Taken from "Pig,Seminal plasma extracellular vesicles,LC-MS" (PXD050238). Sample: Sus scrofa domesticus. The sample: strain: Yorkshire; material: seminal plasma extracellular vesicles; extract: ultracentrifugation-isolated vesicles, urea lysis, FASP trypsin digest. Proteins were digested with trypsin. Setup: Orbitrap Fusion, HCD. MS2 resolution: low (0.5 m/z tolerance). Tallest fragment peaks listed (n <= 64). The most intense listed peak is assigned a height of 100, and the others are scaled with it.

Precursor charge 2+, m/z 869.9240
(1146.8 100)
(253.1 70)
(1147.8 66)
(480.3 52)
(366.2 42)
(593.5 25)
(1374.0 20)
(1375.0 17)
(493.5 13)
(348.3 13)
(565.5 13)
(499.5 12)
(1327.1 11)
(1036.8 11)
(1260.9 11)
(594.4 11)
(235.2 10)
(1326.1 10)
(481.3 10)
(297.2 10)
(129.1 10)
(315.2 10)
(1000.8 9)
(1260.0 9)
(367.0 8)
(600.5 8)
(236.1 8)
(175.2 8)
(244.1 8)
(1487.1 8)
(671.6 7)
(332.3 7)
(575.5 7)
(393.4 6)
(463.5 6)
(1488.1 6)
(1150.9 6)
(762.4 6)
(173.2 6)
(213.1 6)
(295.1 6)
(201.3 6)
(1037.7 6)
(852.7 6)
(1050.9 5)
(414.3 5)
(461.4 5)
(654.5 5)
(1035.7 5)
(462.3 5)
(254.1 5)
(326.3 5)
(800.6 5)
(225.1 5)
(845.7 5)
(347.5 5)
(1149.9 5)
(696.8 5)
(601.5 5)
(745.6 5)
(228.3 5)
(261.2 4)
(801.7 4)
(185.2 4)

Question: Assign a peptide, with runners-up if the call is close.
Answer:
1. DHINLPGFC[Carbamidomethyl]GENPLR, 99%

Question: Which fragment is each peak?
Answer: 175.2: y1, 499.5: y4, 845.7: y7, 1146.8: y10, 1260.0: y11, 1374.0: y12, 1487.1: y13, 253.1: b2, 366.2: b3, 480.3: b4, 593.5: b5, 235.2: b2-18, 348.3: b3-18, 463.5: b4-17, 575.5: b5-18, 1036.8: b9-18, 565.5: a5, 481.3: b4 isotope, 594.4: b5 isotope, 1147.8: y10 isotope, 1375.0: y12 isotope, 1488.1: y13 isotope

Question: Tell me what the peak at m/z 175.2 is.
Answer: It is y1 at m/z 175.2: the last residue (R), charge 1+.

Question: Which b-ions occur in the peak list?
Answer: b2, b3, b4 and b5.